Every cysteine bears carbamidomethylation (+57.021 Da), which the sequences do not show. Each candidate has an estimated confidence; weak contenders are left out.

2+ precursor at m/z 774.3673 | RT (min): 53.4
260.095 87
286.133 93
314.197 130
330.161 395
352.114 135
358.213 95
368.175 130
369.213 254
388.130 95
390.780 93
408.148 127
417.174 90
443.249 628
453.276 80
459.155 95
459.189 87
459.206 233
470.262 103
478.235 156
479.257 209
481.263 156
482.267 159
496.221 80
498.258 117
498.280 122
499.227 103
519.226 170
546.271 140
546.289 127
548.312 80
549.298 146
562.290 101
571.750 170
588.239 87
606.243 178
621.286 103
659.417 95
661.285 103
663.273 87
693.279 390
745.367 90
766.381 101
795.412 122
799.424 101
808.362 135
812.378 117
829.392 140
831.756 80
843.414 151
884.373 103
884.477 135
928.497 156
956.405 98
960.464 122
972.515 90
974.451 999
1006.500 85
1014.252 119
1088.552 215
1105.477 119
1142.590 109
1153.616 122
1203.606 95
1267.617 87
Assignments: y3+ (408.148); y5+ (606.243); y6+ (693.279); y9+ (974.451); y10+ (1105.477); b3+ (330.161); b4+ (443.249); y5-H2O+ (588.239); int(ILM) (358.213); int(PALS) (369.213); int(PTME) (459.189)
Leading candidate: TDILMPALSPTMEE
How sure: moderate

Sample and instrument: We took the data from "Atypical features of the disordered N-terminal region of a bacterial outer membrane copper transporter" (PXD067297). Sample source (organism): Caulobacter vibrioides NA1000. Recorded for this sample: strain: NA1000; medium: PYE. Protein cleavage by trypsin. The spectra were recorded on timsTOF Pro.